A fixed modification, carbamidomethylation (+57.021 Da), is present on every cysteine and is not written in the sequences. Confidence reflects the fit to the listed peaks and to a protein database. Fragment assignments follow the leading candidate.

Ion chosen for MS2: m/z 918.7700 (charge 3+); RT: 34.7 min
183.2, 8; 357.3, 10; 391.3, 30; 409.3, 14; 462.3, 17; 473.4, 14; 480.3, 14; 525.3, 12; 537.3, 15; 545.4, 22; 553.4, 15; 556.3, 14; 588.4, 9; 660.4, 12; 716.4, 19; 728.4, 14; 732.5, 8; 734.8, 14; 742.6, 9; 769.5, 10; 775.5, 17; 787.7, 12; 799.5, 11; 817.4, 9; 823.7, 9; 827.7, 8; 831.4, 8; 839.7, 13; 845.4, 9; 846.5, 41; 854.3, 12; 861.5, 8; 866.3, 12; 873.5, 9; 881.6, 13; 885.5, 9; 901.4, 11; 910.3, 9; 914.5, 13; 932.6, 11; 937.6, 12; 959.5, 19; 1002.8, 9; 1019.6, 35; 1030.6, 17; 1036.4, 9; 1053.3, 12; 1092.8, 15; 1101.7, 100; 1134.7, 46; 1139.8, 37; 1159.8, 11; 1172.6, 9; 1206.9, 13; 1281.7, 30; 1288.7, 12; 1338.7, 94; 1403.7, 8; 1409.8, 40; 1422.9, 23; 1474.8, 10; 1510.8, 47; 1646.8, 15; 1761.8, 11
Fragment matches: {"545.4": "y4", "660.4": "y5 +D", "775.5": "y6 +D", "846.5": "y7 +A", "959.5": "y8 +L", "480.3": "y8(2+)", "1030.6": "y9 +A", "1159.8": "y10 +E", "1288.7": "y11 +E", "1403.7": "y12 +D", "1474.8": "y13 +A", "1646.8": "y15 +GD", "1761.8": "y16 +D", "881.6": "y16(2+)", "588.4": "y16(3+)", "1002.8": "y18(2+) +EL", "1053.3": "y19(2+) +T", "1101.7": "y20(2+) +P", "734.8": "y20(3+)", "1206.9": "y22(2+) +PL", "553.4": "b6", "1092.8": "y20-H2O(2+)", "525.3": "a6"}
ID: VGEGPLPTELDGDADEEALADDIREK (confident, 99%)
PTMs: none
Chemical formula: C115H184N30O48
Share of listed intensity explained: 36%
Bond coverage: 16 of 25
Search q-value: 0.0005

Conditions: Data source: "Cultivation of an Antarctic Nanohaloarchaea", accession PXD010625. Sample conditions: run type: fraction series; organism: Candidatus Nanohaloarchaeum antarcticus with Halorubrum lacusprofundi (enrichment co-culture); material: cells (whole cell protein extract); extract: SDS-PAGE gel slice, in-gel trypsin digest; fraction: gel slice 175-315 kDa. The enzyme used for digestion was trypsin. Source instrument: Orbitrap Fusion Lumos. The fragment scans are low resolution (about ±0.5 m/z).